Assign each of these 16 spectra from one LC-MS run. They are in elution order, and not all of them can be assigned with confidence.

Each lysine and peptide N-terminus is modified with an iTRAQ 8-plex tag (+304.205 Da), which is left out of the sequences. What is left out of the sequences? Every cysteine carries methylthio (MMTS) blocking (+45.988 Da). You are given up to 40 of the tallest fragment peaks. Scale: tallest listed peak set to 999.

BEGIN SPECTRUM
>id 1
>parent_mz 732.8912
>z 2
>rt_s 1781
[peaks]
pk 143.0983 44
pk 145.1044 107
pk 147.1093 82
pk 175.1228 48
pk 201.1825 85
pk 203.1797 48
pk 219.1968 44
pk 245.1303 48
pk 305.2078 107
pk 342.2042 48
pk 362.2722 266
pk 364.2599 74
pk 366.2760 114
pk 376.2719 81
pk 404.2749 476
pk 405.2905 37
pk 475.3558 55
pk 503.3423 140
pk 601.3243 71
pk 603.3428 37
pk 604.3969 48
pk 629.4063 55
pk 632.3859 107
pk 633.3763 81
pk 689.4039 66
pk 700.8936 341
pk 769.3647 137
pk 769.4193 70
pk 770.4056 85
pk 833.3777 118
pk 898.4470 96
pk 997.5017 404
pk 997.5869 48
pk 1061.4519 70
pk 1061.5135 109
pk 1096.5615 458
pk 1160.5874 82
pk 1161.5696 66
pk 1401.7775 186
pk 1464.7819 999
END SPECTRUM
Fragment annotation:
m/z 833.3777: y8
m/z 404.2749: b1
m/z 503.3423: b2
m/z 632.3859: b3
m/z 689.4039: b4
m/z 475.3558: a2
m/z 604.3969: a3
m/z 305.2078: whole tag
Matches:
* VVEGPAQAM(+15.99)SR | very likely, 90%

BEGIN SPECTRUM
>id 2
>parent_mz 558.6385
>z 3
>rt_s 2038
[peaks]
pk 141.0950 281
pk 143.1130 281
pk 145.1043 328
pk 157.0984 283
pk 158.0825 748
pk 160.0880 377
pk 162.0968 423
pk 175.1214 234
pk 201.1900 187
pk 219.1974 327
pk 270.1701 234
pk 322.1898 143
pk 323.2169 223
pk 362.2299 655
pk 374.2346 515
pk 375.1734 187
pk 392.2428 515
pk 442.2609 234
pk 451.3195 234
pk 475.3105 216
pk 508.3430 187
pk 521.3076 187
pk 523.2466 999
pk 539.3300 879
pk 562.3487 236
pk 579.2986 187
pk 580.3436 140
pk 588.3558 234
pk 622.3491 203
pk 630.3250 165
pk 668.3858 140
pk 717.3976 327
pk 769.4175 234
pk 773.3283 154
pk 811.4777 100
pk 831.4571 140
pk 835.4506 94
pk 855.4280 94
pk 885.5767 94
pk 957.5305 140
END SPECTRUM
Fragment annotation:
m/z 175.1214: y1
m/z 539.3300: y5
m/z 270.1701: y5++
m/z 668.3858: y6
m/z 769.4175: y7
m/z 392.2428: b1
m/z 588.3558: b3
m/z 717.3976: b4
Matches:
* SPVESTTEPPAVR | near certain, 99%

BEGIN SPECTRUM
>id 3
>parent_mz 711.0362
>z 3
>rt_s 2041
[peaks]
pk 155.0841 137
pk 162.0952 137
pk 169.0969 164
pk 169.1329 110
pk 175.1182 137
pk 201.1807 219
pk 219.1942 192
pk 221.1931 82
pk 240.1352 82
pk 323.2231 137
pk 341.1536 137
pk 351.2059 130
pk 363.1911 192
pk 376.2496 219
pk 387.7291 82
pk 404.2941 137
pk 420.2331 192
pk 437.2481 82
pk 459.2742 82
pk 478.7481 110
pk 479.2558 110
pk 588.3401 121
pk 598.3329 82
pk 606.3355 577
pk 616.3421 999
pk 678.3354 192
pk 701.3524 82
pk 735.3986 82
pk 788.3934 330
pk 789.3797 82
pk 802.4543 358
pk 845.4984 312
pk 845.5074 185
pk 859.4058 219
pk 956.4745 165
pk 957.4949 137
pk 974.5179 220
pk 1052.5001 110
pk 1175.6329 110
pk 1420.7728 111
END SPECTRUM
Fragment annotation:
m/z 175.1182: y1
m/z 616.3421: y6
m/z 788.3934: y8
m/z 956.4745: y10
m/z 478.7481: y10++
m/z 376.2496: b1
m/z 606.3355: b3
m/z 802.4543: b5
m/z 1175.6329: b9
m/z 598.3329: y6-H2O
m/z 1052.5001: y11-H2O
m/z 588.3401: b3-H2O
m/z 169.0969: int. PA
Matches:
* ATEPVATSNPAGDPVGSTR | very likely, 90%

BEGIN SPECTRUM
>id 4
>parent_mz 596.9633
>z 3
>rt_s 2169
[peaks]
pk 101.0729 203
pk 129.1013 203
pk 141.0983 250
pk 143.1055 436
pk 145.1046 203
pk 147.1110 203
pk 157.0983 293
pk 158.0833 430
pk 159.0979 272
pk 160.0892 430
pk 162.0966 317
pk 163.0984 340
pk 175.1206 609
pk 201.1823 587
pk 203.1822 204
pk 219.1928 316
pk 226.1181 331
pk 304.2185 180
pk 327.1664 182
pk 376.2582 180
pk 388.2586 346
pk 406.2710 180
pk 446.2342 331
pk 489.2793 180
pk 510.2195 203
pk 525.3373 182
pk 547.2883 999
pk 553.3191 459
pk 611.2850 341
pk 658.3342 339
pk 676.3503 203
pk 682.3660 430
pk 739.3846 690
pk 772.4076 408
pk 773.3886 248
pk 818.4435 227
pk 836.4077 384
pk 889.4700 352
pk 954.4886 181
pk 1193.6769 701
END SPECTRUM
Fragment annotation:
m/z 175.1206: y1
m/z 611.2850: y5
m/z 836.4077: y7
m/z 553.3191: b2
m/z 682.3660: b3
m/z 739.3846: b4
m/z 446.2342: y4-CH4SO
m/z 525.3373: a2
m/z 327.1664: int. PQT
Matches:
* TFEGVDPQTTSM(+15.99)R | near certain, 99%

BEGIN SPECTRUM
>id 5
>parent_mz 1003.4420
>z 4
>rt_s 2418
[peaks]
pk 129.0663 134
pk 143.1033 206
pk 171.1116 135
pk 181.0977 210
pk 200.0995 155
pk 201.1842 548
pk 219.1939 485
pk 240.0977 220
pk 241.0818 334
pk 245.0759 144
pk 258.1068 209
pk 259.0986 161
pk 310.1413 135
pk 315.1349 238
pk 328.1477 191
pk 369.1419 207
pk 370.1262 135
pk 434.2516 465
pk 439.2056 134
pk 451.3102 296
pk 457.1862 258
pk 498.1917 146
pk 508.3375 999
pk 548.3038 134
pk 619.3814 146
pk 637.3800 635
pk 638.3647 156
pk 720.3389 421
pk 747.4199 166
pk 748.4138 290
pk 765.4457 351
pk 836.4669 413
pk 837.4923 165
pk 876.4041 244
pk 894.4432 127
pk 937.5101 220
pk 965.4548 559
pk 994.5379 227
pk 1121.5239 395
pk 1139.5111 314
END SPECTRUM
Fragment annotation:
m/z 451.3102: y1
m/z 508.3375: y2
m/z 637.3800: y3
m/z 765.4457: y4
m/z 836.4669: y5
m/z 937.5101: y6
m/z 994.5379: y7
m/z 434.2516: b1
m/z 548.3038: b3
m/z 720.3389: b5
m/z 965.4548: b8
m/z 1139.5111: b10
m/z 619.3814: y3-H2O
m/z 747.4199: y4-H2O
m/z 748.4138: y4-NH3
m/z 876.4041: b7-H2O
m/z 129.0663: int. GA
m/z 171.1116: int. IG
m/z 240.0977: int. EQ-H2O
m/z 245.0759: int. DE
m/z 258.1068: int. EQ
m/z 328.1477: int. PTE
Matches:
* EGGGDSSASSPTEEEQEQGEIGACSDEGTAQEGK | very likely, 90%

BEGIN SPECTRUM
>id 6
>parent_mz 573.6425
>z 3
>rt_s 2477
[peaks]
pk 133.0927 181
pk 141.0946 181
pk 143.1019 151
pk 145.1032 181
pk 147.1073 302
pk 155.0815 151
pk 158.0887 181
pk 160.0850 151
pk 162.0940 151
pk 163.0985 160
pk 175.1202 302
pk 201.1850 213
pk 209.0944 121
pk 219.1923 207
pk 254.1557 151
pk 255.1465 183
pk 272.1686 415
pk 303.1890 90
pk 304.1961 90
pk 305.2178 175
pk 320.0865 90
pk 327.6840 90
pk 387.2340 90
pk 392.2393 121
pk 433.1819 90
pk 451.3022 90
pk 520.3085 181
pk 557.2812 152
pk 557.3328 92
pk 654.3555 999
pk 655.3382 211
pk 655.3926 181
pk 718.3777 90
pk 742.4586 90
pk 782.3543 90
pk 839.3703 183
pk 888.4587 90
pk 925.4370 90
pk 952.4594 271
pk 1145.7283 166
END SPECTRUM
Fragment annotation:
m/z 175.1202: y1
m/z 272.1686: y2
m/z 654.3555: y6
m/z 327.6840: y6++
m/z 392.2393: b1
m/z 520.3085: b2
m/z 782.3543: b4
m/z 839.3703: b5
m/z 952.4594: b6
m/z 158.0887: y1-NH3
m/z 255.1465: y2-NH3
m/z 655.3382: y12-H2O++
m/z 888.4587: b6-CH4SO
m/z 155.0815: int. PG
m/z 320.0865: int. M(+15.99)DG
Matches:
* SQM(+15.99)DGLIPGVEPR | near certain, 99%

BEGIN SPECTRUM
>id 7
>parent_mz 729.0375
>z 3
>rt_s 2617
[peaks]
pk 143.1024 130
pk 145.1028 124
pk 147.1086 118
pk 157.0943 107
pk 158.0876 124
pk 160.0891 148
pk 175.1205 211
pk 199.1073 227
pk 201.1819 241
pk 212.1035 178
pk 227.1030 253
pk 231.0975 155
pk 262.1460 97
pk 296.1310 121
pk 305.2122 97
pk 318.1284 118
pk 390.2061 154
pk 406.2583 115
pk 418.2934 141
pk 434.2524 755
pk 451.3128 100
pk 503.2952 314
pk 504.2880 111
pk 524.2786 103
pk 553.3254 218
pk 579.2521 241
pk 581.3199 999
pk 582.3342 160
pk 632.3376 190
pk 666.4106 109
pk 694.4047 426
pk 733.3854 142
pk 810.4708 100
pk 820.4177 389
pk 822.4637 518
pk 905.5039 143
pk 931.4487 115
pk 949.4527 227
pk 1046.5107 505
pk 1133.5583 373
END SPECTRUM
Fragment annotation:
m/z 175.1205: y1
m/z 262.1460: y2
m/z 390.2061: y3
m/z 503.2952: y4
m/z 632.3376: y5
m/z 733.3854: y6
m/z 820.4177: y7
m/z 949.4527: y8
m/z 1046.5107: y9
m/z 1133.5583: y10
m/z 434.2524: b1
m/z 581.3199: b2
m/z 694.4047: b3
m/z 822.4637: b4
m/z 931.4487: y8-H2O
m/z 905.5039: b5-H2O
m/z 406.2583: a1
m/z 553.3254: a2
m/z 666.4106: a3
m/z 199.1073: int. PE-CO
m/z 227.1030: int. PE
m/z 231.0975: int. TE
m/z 318.1284: int. TES
m/z 305.2122: whole tag
Matches:
* EFLQTESPESTELQSR | near certain, 99%

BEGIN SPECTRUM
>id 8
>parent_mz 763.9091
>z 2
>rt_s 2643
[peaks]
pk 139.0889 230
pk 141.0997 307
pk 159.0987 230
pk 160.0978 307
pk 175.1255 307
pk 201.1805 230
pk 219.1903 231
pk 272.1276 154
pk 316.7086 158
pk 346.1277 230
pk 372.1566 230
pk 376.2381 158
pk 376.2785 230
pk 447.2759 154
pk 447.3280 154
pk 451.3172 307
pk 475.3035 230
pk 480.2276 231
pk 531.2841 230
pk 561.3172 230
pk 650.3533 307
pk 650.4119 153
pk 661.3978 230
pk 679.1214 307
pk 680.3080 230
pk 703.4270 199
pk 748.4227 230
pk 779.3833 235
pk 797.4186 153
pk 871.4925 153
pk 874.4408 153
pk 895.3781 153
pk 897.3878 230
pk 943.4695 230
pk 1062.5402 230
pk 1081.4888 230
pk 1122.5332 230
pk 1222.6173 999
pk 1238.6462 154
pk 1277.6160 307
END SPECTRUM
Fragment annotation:
m/z 650.3533: y5
m/z 748.4227: b5
m/z 1238.6462: b9
m/z 447.3280: a2
Matches:
* GIGTDEFTLNR | very likely, 90%

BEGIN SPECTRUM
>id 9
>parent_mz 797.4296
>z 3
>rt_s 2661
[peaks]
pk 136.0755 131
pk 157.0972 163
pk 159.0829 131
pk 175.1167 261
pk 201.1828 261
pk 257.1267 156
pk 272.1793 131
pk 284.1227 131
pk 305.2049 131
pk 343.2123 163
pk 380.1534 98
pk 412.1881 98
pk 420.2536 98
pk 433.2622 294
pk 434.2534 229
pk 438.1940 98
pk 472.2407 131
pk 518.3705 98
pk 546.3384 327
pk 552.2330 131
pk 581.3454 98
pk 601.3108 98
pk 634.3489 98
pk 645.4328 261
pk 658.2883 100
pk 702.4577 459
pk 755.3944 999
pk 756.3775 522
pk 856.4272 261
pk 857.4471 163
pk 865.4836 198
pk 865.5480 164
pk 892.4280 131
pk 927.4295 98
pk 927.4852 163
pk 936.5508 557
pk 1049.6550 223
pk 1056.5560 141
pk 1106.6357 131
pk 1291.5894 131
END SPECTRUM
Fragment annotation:
m/z 175.1167: y1
m/z 601.3108: y6
m/z 755.3944: y8
m/z 856.4272: y9
m/z 927.4852: y10
m/z 645.4328: b3
m/z 702.4577: b4
m/z 936.5508: b6
m/z 1049.6550: b7
m/z 1106.6357: b8
m/z 518.3705: a2
m/z 136.0755: Imm-Y
Matches:
* QIVGYAIGTQQATPGPANSGR | very likely, 90%

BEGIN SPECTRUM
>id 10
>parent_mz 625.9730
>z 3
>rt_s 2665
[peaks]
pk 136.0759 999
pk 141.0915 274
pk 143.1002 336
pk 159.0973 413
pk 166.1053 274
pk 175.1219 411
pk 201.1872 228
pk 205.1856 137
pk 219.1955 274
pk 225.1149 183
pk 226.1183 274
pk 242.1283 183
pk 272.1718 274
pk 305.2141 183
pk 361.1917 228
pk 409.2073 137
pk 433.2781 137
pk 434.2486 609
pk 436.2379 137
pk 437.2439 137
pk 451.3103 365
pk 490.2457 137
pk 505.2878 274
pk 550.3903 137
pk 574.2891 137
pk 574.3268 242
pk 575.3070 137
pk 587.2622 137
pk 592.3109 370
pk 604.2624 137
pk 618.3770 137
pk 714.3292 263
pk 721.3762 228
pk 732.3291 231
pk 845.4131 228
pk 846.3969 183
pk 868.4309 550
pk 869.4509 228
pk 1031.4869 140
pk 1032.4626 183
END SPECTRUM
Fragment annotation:
m/z 175.1219: y1
m/z 604.2624: y5
m/z 732.3291: y6
m/z 845.4131: y7
m/z 434.2486: b1
m/z 505.2878: b2
m/z 592.3109: b3
m/z 868.4309: b5
m/z 1031.4869: b6
m/z 714.3292: y6-H2O
m/z 721.3762: b4-H2O
m/z 136.0759: Imm-Y
Matches:
* EASFEYLQNEGER | near certain, 99%

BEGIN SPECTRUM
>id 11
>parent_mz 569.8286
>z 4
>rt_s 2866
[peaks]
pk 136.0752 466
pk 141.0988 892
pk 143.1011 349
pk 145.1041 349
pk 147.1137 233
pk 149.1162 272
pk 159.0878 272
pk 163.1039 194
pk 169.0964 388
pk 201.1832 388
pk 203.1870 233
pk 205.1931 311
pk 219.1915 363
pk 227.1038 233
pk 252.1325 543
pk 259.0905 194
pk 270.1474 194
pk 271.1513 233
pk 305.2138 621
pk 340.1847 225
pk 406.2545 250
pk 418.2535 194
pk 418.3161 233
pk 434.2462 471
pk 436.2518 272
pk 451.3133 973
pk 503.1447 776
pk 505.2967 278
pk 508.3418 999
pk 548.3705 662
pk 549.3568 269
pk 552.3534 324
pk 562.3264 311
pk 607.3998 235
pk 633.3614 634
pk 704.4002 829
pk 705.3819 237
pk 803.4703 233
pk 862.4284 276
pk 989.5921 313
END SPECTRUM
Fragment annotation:
m/z 505.2967: b2
m/z 633.3614: b3
m/z 704.4002: b4
m/z 803.4703: b5
m/z 270.1474: int. PAT
Matches:
* EAQAVPATLPELEATK | very likely, 90%

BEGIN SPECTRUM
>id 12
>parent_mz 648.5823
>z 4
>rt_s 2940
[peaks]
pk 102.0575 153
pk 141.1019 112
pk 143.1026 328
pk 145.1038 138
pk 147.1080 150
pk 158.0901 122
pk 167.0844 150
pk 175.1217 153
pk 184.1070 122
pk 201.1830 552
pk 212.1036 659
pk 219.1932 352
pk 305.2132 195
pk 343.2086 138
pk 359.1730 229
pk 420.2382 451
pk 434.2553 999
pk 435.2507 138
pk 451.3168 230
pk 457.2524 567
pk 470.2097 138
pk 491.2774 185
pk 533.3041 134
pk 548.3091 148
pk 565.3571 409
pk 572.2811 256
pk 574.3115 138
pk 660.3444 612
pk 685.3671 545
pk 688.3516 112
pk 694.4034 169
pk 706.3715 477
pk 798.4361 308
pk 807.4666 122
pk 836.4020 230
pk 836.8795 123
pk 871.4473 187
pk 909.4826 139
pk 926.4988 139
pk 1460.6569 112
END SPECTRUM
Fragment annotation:
m/z 451.3168: y1
m/z 434.2553: b1
m/z 491.2774: b2
m/z 548.3091: b3
m/z 305.2132: whole tag
Matches:
* EGGM(+15.99)PMNISIMPSSLQM(+15.99)K | long shot, 20%
* EGGM(+15.99)PM(+15.99)NISIMPSSLQMK | long shot, 15%
* EGGMPM(+15.99)NISIMPSSLQM(+15.99)K | long shot, 10%
* EGGMPMNISIM(+15.99)PSSLQM(+15.99)K | long shot, 10%
Positional isomers that this scan does not fully resolve.

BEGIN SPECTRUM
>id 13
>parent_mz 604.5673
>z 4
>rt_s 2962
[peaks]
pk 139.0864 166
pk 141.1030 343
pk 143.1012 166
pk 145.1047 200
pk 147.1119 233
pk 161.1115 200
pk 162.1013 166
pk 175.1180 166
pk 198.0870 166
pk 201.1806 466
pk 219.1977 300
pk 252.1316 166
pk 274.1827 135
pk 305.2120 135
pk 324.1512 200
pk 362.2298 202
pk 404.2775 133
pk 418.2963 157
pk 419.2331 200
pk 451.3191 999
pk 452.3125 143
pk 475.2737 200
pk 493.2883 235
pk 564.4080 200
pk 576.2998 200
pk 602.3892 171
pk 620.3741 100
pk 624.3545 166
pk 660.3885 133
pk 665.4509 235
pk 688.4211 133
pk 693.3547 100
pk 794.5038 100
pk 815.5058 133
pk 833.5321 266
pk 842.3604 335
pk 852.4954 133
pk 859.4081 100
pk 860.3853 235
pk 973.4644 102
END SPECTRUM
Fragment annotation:
m/z 451.3191: y1
m/z 564.4080: y2
m/z 665.4509: y3
m/z 833.5321: y5
m/z 493.2883: b2
m/z 973.4644: b6
m/z 475.2737: b2-H2O
m/z 842.3604: b5-H2O
m/z 305.2120: whole tag
Matches:
* TSMCSIQSAPPEPATLK | very likely, 90%

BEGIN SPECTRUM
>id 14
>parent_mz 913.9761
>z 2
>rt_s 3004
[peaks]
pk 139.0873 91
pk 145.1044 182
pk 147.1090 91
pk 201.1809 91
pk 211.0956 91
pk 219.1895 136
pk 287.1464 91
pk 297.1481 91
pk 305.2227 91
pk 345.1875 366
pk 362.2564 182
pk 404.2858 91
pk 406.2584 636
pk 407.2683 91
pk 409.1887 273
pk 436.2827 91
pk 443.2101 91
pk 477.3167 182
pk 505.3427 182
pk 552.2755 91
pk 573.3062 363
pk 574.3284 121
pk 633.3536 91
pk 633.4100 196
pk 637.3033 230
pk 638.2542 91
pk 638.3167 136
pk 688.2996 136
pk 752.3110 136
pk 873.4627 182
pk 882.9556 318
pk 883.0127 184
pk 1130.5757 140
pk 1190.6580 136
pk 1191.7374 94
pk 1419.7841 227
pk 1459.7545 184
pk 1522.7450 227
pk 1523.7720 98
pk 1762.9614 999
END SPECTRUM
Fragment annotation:
m/z 409.1887: y3
m/z 637.3033: y5
m/z 752.3110: y6
m/z 406.2584: b1
m/z 1190.6580: b8
m/z 345.1875: y3-CH4SO
m/z 1130.5757: y10-CH4SO
Matches:
* TVQSLEIDLDSM(+15.99)R | very likely, 90%

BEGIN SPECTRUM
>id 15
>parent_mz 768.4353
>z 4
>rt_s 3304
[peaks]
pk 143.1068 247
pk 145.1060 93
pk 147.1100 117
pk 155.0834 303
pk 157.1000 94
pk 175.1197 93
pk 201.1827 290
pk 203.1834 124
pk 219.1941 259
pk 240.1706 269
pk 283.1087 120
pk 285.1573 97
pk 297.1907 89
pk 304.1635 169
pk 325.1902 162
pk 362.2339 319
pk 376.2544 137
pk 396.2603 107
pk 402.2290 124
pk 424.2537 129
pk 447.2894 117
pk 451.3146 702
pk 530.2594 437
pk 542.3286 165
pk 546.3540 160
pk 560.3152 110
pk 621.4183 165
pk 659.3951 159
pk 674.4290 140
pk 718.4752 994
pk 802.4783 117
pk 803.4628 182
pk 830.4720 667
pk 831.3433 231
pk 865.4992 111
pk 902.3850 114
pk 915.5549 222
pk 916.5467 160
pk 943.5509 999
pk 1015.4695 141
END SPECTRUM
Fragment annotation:
m/z 451.3146: y1
m/z 621.4183: y3
m/z 718.4752: y4
m/z 865.4992: y5
m/z 362.2339: b1
m/z 659.3951: b4
m/z 830.4720: b7
m/z 943.5509: b8
m/z 542.3286: b3-H2O
m/z 915.5549: a8
m/z 424.2537: int. PGIGV
Matches:
* GPTVGGGLPGIGVQGLEGNLQM(+15.99)PGIK | very likely, 90%

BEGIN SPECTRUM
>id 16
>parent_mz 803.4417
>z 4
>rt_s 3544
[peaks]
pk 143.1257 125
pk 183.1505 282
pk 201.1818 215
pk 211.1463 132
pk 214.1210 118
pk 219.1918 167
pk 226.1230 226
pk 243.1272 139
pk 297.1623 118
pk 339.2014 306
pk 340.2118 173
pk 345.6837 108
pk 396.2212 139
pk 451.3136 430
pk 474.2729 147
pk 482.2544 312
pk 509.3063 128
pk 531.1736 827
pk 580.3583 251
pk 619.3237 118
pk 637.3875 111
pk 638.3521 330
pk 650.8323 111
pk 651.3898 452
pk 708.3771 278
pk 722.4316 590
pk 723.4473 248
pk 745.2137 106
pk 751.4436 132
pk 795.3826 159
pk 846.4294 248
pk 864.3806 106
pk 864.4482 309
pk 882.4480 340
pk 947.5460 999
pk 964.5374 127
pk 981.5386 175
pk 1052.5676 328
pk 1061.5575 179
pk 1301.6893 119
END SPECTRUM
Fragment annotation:
m/z 451.3136: y1
m/z 580.3583: y2
m/z 651.3898: y3
m/z 722.4316: y4
m/z 947.5460: y6
m/z 474.2729: y6++
m/z 708.3771: b5
m/z 882.4480: b7
m/z 1052.5676: b9
m/z 619.3237: b4-H2O
m/z 864.4482: b7-H2O
m/z 339.2014: int. PLQ
m/z 396.2212: int. PLQG
m/z 509.3063: int. PLQGL
m/z 638.3521: int. PLQGLE
Matches:
* SSGTASSVAFTPLQGLEIVNPQAAEK | very likely, 90%

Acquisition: Taxonomy: Homo sapiens. Conditions of this sample: strain: Calu-3; material: cells. The proteins underwent trypsin digestion. The instrument was TripleTOF 5600.